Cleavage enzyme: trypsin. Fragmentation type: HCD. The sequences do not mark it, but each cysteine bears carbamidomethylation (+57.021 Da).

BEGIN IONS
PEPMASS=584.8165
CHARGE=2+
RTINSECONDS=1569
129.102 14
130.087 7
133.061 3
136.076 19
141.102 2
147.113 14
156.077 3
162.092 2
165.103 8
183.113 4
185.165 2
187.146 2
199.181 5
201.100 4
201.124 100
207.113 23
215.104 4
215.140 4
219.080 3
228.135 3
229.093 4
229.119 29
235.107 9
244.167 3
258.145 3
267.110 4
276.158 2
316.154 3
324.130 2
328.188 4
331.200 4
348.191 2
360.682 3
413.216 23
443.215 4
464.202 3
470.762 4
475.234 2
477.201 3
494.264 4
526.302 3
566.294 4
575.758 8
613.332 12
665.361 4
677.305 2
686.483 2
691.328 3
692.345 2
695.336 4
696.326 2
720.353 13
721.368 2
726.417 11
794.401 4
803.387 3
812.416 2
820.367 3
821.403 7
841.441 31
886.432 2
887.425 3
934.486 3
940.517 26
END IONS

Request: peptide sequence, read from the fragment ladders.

The precursor ion (m/z 584.8165, charge 2+) has a neutral mass of 1167.618 Da.

Reading from the C-terminal end, the y series starts at water plus a proton (19.018):
y1 147.113: +128.095 = K
y2 276.158: +129.045 = E
y3 413.216: +137.058 = H
y4 526.302: +113.086 = L/I
y5 613.332: +87.030 = S
y6 726.417: +113.085 = L/I
y7 841.441: +115.024 = D
y8 940.517: +99.076 = V
Delta (MH+ - last y): 228.11 = possibly D + L/I, or E + V, or M + P

b ladder from the N-terminus, baseline proton = 1.007:
b2 229.119: +228.112 = possibly D + L/I, or E + V, or M + P
b3 328.188: +99.069 = V
b4 443.215: +115.027 = D

Together the steps give [gap 228.112]VDLSLHEK, with each open stretch written as its mass. L stands for leucine or isoleucine, which have the same mass.

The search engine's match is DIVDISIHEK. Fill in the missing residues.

228.112: DI, 228.111 by calculation
The whole peptide comes to 1167.614 Da, against 1167.618 measured.

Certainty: high, 99%
Annotated peaks: 201.124 (a2), 841.441 (y7), 229.119 (b2), 940.517 (y8), 413.216 (y3), 129.102 (y1-18), 147.113 (y1), 613.332 (y5), 726.417 (y6), 130.087 (y1-17), 470.762 (y8^2+), 267.110 (int HE), 328.188 (b3), 443.215 (b4), 215.104 (int VD), 526.302 (y4), 258.145 (y2-18), 316.154 (int DIS), 276.158 (y2)
Probably co-isolated: SFITPEYSPK (2+), giving 235.107 (b2), 244.167 (y2), 331.200 (y3), 348.191 (b3), 494.264 (y4), 821.403 (y7), 934.486 (y8)